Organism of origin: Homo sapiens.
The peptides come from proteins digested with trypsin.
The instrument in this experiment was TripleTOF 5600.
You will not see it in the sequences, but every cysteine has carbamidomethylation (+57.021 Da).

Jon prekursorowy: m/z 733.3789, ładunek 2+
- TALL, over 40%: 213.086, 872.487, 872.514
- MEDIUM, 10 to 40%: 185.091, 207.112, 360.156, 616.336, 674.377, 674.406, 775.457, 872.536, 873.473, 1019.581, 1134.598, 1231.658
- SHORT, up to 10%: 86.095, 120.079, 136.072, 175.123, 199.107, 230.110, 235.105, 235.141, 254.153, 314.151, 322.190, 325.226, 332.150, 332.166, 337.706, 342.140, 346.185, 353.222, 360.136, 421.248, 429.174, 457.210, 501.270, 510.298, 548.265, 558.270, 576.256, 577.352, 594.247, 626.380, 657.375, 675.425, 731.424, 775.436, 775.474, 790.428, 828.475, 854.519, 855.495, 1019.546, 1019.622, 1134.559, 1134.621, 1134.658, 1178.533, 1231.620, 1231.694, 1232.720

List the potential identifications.
1. SFPDFPTPGVVFR (99%)

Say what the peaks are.
120.079,F immonium
175.123,y1
207.112,a2
235.105,b2
254.153,int(PGV)
314.151,b3-H2O
322.190,y2
332.166,b3
337.706,y6++
353.222,int(PGVV)
360.156,int(FPD)
421.248,y3
429.174,b4-H2O
457.210,int(PDFP)
510.298,y9++
576.256,b5-H2O
577.352,y5
594.247,b5
616.336,y11++
657.375,y6-NH3
674.406,y6
775.436,y7
855.495,y8-NH3
872.487,y8
1019.581,y9
1134.598,y10
1231.658,y11

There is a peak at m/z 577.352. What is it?
m/z 577.352 = y5; the last 5 residues (GVVFR), charge 1+.

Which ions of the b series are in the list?
b2, b3 and b5.

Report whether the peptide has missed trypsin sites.
None were missed.

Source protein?
Adenine phosphoribosyltransferase (APRT, P07741), residues 15 to 27.